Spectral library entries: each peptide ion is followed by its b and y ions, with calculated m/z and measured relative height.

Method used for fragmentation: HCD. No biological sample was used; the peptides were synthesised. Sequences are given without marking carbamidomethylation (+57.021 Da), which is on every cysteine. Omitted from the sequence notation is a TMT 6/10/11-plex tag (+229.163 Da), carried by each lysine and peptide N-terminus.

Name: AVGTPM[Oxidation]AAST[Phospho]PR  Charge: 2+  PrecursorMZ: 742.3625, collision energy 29
[
1084.449:2% y10
1031.539:1% b9
944.507:3% b8
926.380:2% y8
873.470:1% b7
802.433:1% b6
682.292:1% y6
558.345:11% b4
457.297:2% b3
400.276:8% b2
301.207:5% b1
272.172:100% y2
175.119:3% y1
]

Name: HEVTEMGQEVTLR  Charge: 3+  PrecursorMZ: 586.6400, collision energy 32
[
1163.573:10% y10
1141.551:2% b8
1062.525:15% y9
1013.492:13% b7
956.471:10% b6
933.482:40% y8
825.430:60% b5
802.442:100% y7
745.420:26% y6
696.388:21% b4
635.800:5% b9²⁺
617.362:52% y5
595.340:45% b3
571.279:5% b8²⁺
507.250:6% b7²⁺
496.272:55% b2
488.319:37% y4
478.739:8% b6²⁺
467.245:3% y8²⁺
413.219:56% b5²⁺
389.251:26% y3
373.214:2% y6²⁺
367.229:21% b1
348.698:26% b4²⁺
298.174:24% b3²⁺
288.203:8% y2
248.639:15% b2²⁺
175.119:18% y1
]

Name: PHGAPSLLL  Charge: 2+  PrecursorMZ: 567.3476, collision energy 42
[
889.509:11% b7
776.425:26% b6
689.393:2% b5
592.340:100% b4
521.303:29% b3
464.282:18% b2
388.716:31% b6²⁺
345.200:6% b5²⁺
296.674:55% b4²⁺
245.186:11% y2
132.102:5% y1
]

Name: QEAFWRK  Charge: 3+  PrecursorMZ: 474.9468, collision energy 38
[
1065.604:3% y6
936.562:2% y5
891.456:9% b5
865.525:1% y4
718.456:3% y3
705.377:66% b4
558.308:100% b3
532.377:3% y2
524.282:18% b6²⁺
487.271:99% b2
468.784:72% y5²⁺
433.266:6% y4²⁺
376.276:87% y1
359.732:8% y3²⁺
358.229:43% b1
266.692:3% y2²⁺
120.081:64% immonium F
]

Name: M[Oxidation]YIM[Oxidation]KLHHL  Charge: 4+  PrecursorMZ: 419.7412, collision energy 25
[
704.398:11% b7²⁺
653.353:24% b3
635.869:6% b6²⁺
579.327:9% b5²⁺
568.844:34% y7²⁺
540.269:70% b2
519.304:14% y4
515.621:22% b8³⁺
512.302:100% y6²⁺
469.935:8% b7³⁺
438.784:86% y5²⁺
406.220:21% y3
379.565:9% y7³⁺
341.871:7% y6³⁺
269.161:39% y2
260.156:4% y4²⁺
203.614:2% y3²⁺
136.078:1% y3³⁺
132.102:11% y1
]

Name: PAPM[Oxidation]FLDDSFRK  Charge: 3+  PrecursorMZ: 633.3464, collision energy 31
[
1256.684:1% y8
1219.587:1% b9
1132.555:15% b8
1017.528:17% b7
996.531:3% y6
902.501:2% b6
881.504:4% y5
789.417:9% b5
786.408:4% y11²⁺
766.477:3% y4
761.882:3% b11²⁺
750.890:17% y10²⁺
642.348:9% b4
628.845:5% y8²⁺
555.311:3% y7²⁺
498.769:2% y6²⁺
441.256:100% y5²⁺
398.260:28% b2
383.742:100% y4²⁺
376.276:15% y1
340.226:3% y3²⁺
266.692:1% y2²⁺
]